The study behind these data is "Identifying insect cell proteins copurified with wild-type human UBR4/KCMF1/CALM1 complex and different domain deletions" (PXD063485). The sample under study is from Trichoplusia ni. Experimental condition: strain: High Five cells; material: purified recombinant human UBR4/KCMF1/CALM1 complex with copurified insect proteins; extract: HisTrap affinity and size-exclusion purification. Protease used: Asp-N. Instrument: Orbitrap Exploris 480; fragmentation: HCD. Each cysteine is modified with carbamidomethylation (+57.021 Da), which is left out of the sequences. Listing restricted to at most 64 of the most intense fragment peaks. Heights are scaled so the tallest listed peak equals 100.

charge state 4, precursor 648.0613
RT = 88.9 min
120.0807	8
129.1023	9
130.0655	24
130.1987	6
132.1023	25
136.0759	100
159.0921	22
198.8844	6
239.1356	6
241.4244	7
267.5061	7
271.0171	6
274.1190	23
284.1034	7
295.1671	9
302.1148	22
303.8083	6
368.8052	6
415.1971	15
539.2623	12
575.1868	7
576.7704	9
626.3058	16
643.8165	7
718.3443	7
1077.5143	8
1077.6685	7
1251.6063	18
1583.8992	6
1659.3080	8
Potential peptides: {"DWLVKHEDEVVCNKGQGWNYL": "probable"}
Theoretical neutral mass: 2588.2118 Da
Mass error: +1.7 ppm
Share of listed intensity explained: 64%
Bond coverage: 6 of 20
Taxon: Trichoplusia ni
Assigned peaks:
120.0807	8 [?]
129.1023	9 [?]
130.0655	24 [?]
130.1987	6 [?]
132.1023	25 [y1]
136.0759	100 [imm. Y]
159.0921	22 [imm. W]
198.8844	6 [?]
239.1356	6 [?]
241.4244	7 [?]
267.5061	7 [?]
271.0171	6 [?]
274.1190	23 [a2]
284.1034	7 [b2-H2O]
295.1671	9 [y2]
302.1148	22 [b2]
303.8083	6 [?]
368.8052	6 [?]
415.1971	15 [b3]
539.2623	12 [?]
575.1868	7 [?]
576.7704	9 [b9++]
626.3058	16 [b10++]
643.8165	7 [?]
718.3443	7 [?]
1077.5143	8 [?]
1077.6685	7 [?]
1251.6063	18 [b10]
1583.8992	6 [?]
1659.3080	8 [?]